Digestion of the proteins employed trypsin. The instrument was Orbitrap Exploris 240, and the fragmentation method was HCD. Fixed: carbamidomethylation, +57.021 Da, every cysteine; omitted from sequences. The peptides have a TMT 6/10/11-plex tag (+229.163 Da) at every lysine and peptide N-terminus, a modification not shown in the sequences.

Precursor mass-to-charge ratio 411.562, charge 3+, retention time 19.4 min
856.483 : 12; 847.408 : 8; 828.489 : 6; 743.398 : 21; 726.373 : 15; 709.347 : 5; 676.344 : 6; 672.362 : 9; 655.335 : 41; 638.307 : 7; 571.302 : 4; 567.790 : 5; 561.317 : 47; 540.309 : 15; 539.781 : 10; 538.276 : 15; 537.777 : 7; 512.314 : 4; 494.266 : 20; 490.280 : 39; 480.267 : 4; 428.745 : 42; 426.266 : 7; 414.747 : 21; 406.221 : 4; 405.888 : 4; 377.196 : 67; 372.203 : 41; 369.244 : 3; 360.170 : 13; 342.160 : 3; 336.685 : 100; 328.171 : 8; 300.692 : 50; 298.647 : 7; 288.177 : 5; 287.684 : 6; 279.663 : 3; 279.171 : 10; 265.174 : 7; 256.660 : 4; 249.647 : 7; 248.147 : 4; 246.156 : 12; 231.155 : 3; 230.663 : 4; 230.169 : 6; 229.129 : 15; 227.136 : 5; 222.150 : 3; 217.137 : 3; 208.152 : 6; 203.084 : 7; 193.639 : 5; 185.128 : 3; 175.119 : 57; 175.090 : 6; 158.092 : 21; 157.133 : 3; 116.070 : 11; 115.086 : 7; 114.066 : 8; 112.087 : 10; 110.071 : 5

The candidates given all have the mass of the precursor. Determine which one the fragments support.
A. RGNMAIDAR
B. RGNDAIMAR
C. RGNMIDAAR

(B)

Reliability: firm, 99%
Labelled peaks: 336.685 b4^2, 377.196 y3, 175.119 y1, 561.317 y5, 428.745 b6^2, 372.203 b5^2, 655.335 b4-17, 490.280 y4, 743.398 b5, 158.092 y1-17, 494.266 b7^2, 540.309 b3-17, 229.129 y2-17, 726.373 b5-17, 360.170 y3-17, 856.483 b6, 246.156 y2, 112.087 R-17 immonium, 279.171 b3^2, 672.362 b4, 847.408 y8, 328.171 b4-17^2, 203.084 int MA, 426.266 b2-17, 828.489 a6, 230.169 tag ion, 676.344 y6, 175.090 int MA-28, 193.639 b1^2, 406.221 prec-17^3 iso1, 405.888 prec-17^3, 222.150 b2^2, 185.128 int AI, 157.133 int AI-28